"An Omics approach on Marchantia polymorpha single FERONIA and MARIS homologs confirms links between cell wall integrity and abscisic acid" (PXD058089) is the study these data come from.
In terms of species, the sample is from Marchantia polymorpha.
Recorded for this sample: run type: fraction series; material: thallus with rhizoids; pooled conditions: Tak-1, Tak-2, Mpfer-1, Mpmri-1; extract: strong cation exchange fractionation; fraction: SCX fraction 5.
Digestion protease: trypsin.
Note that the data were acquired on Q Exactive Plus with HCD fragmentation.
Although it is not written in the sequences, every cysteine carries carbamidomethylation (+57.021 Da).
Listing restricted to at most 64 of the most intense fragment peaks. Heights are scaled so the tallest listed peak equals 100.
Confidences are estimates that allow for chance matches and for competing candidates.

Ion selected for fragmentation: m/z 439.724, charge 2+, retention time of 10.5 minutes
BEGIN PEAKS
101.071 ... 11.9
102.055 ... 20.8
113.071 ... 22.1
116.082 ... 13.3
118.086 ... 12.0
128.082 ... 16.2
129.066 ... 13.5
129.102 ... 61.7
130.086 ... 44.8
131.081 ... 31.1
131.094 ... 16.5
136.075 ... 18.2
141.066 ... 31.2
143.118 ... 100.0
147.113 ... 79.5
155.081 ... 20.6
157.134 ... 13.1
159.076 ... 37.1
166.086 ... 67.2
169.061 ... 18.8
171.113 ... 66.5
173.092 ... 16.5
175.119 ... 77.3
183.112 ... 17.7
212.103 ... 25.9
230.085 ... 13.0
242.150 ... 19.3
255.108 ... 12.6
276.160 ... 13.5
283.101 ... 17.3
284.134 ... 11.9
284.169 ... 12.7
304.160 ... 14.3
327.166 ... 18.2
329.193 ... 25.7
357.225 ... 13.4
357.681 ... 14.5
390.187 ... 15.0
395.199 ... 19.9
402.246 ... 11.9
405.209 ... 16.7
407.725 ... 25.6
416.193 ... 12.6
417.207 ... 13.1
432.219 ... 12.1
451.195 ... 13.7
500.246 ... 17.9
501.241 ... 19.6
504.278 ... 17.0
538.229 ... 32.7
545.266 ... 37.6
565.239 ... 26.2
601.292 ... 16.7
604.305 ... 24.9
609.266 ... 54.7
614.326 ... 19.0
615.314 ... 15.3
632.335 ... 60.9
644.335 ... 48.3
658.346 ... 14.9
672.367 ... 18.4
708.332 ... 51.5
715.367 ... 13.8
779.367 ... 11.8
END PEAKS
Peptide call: VM(ox)QVTER (confidence 90%)
Mods: oxidation on M2; Calculated monoisotopic mass: 877.4328 Da; Matched intensity: 20%; Cleavages seen: 6 of 6; Order taken from the database: none
Matched peaks:
BEGIN PEAKS
101.071 ... 11.9 "immonium Q"
102.055 ... 20.8 "immonium E"
113.071 ... 22.1 "?"
116.082 ... 13.3 "?"
118.086 ... 12.0 "?"
128.082 ... 16.2 "?"
129.066 ... 13.5 "?"
129.102 ... 61.7 "?"
130.086 ... 44.8 "?"
131.081 ... 31.1 "?"
131.094 ... 16.5 "?"
136.075 ... 18.2 "?"
141.066 ... 31.2 "?"
143.118 ... 100.0 "?"
147.113 ... 79.5 "?"
155.081 ... 20.6 "?"
157.134 ... 13.1 "?"
159.076 ... 37.1 "?"
166.086 ... 67.2 "?"
169.061 ... 18.8 "?"
171.113 ... 66.5 "?"
173.092 ... 16.5 "?"
175.119 ... 77.3 "y(1)+"
183.112 ... 17.7 "b(2)-CH4SO+"
212.103 ... 25.9 "?"
230.085 ... 13.0 "?"
242.150 ... 19.3 "?"
255.108 ... 12.6 "?"
276.160 ... 13.5 "?"
283.101 ... 17.3 "?"
284.134 ... 11.9 "?"
284.169 ... 12.7 "?"
304.160 ... 14.3 "y(2)+"
327.166 ... 18.2 "?"
329.193 ... 25.7 "?"
357.225 ... 13.4 "?"
357.681 ... 14.5 "?"
390.187 ... 15.0 "y(6)++"
395.199 ... 19.9 "?"
402.246 ... 11.9 "?"
405.209 ... 16.7 "y(3)+"
407.725 ... 25.6 "parent-CH4SO++"
416.193 ... 12.6 "?"
417.207 ... 13.1 "?"
432.219 ... 12.1 "?"
451.195 ... 13.7 "?"
500.246 ... 17.9 "?"
501.241 ... 19.6 "?"
504.278 ... 17.0 "y(4)+"
538.229 ... 32.7 "?"
545.266 ... 37.6 "?"
565.239 ... 26.2 "?"
601.292 ... 16.7 "?"
604.305 ... 24.9 "?"
609.266 ... 54.7 "?"
614.326 ... 19.0 "y(5)-H2O+"
615.314 ... 15.3 "y(5)-NH3+"
632.335 ... 60.9 "y(5)+"
644.335 ... 48.3 "?"
658.346 ... 14.9 "?"
672.367 ... 18.4 "?"
708.332 ... 51.5 "?"
715.367 ... 13.8 "y(6)-CH4SO+"
779.367 ... 11.8 "y(6)+"
END PEAKS